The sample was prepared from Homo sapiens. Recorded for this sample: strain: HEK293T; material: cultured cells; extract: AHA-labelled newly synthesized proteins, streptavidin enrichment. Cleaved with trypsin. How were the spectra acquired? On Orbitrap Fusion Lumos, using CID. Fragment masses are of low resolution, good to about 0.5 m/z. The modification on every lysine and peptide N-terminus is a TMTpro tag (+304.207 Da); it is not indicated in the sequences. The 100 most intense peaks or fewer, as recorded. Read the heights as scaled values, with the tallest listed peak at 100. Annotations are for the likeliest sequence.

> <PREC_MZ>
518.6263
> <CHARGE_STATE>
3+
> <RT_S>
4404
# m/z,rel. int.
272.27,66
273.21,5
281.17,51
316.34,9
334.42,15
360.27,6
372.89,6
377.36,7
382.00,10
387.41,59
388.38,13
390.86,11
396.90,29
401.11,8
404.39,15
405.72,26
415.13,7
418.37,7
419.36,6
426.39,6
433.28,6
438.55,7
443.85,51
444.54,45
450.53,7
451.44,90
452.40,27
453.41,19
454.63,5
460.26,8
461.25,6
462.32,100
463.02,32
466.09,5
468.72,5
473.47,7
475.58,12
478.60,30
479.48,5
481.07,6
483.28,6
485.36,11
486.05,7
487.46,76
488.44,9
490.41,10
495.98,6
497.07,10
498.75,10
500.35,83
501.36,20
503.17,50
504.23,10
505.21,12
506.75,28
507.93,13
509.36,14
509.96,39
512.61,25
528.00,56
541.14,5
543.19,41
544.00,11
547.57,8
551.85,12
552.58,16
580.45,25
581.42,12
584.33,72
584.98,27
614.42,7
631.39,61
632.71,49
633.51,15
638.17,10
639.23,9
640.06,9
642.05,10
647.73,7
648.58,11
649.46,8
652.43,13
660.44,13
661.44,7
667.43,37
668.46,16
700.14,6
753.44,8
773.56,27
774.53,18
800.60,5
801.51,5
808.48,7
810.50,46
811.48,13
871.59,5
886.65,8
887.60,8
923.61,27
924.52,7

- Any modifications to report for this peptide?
  Nope.

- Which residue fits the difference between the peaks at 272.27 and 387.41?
  The peaks are 115.14 apart, matching aspartate (D) with residue mass 115.03.

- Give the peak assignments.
  y2 (272.27), y5(2+) (316.34), y6(2+) (372.89), y3 (387.41), y3 M+1 (388.38), b5-H2O(2+) (396.90), b5(2+) (405.72), b6(2+) (462.32), y4-NH3 (483.28), y4 (500.35), y4 M+1 (501.36), b7(2+) (528.00), b8(2+) (584.33), y5 (631.39), b9(2+) (642.05), b3 (652.43), b4 (753.44), y7 (801.51), b5 (810.50), b5 M+1 (811.48), b6 (923.61), b6 M+1 (924.52)

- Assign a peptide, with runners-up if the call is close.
  SIFTGLMIDPR
ID confidence: near certain, 99%